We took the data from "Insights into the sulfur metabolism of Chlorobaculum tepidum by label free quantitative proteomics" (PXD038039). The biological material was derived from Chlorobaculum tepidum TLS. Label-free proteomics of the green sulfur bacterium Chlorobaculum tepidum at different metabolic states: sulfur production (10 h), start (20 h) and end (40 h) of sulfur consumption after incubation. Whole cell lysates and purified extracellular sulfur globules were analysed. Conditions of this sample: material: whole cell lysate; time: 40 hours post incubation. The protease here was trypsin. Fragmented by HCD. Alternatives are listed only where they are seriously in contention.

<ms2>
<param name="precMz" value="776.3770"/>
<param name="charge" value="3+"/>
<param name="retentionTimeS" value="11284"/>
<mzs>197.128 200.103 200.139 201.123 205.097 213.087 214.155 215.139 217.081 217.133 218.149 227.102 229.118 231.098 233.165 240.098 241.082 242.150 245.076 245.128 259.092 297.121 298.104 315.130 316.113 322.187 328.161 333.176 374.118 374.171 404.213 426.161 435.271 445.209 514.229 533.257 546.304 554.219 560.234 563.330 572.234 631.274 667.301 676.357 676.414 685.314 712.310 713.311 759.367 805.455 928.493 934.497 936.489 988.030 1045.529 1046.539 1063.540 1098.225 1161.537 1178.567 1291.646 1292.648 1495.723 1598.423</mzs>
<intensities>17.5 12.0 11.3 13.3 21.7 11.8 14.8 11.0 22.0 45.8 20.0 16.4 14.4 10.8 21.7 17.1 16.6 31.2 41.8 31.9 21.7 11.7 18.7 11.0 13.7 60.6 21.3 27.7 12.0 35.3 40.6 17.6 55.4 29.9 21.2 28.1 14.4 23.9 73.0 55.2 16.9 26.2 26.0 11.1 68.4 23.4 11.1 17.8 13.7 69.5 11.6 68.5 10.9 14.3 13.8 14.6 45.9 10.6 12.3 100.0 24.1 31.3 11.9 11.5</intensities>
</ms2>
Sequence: EDAQQLFGFLDEEELQLFR
Confidence in the match: confident
Not ruled out: none
Mods: none | Molecular formula: C105H155N25O35 | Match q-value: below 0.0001 | From protein: Holliday junction branch migration complex subunit RuvA (ruvA, Q8KFR0) | Protein's organism: Chlorobaculum tepidum | Order taken from the database: E1-D2, F7-F9, F18-R19
Fragment matches:
200.103	internal AQ
201.123	internal LD-CO
205.097	internal FG
214.155	internal QL-CO
217.081	a2
229.118	internal LD
231.098	internal EE-CO
241.082	internal EE-H2O
242.150	internal QL
245.076	b2
259.092	internal EE
298.104	b3-H2O
315.130	internal DAQ
316.113	b3
322.187	y2
328.161	internal AQQ
374.118	internal DEE
426.161	b4-H2O
435.271	y3
546.304	y4-NH3
554.219	b5-H2O
563.330	y4
572.234	b5
667.301	b6-H2O
676.414	y5
685.314	b6
805.455	y6
934.497	y7
1045.529	y8-H2O
1046.539	y8-H2O isotope
1063.540	y8
1161.537	y9-NH3
1178.567	y9
1291.646	y10
1292.648	y10 isotope